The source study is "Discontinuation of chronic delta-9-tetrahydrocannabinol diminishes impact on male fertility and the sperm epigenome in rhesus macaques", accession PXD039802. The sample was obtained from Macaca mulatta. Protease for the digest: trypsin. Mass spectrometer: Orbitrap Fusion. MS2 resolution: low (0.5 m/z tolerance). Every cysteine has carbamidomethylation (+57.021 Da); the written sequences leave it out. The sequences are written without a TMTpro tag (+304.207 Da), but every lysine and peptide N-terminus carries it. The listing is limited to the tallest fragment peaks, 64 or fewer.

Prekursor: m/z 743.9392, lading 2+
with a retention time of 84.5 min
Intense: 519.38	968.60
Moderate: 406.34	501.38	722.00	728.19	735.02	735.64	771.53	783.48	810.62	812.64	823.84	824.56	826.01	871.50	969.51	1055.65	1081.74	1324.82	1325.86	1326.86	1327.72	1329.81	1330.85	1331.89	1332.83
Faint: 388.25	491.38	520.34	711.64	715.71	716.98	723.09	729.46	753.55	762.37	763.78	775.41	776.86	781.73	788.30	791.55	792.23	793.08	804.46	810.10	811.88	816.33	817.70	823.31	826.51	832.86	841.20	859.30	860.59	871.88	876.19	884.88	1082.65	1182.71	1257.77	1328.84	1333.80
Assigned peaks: 406.34 = b1, 491.38 = a2, 501.38 = b2-H2O, 519.38 = b2, 520.34 = b2 isotope, 735.02 = precursor-H2O++, 871.50 = y8, 968.60 = y9, 969.51 = y9 isotope, 1055.65 = b7, 1081.74 = y10, 1082.65 = y10 isotope
Plausible peptides: {"TLPPGWVSLGR": "confident"}
PTMs: only the fixed ones
Calculated monoisotopic mass: 1485.8628 Da
Precursor error: +0.7 ppm
Explained intensity: 38%
Cleavages seen: 4 of 10
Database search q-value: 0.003
Measured neutral mass: 1485.864 Da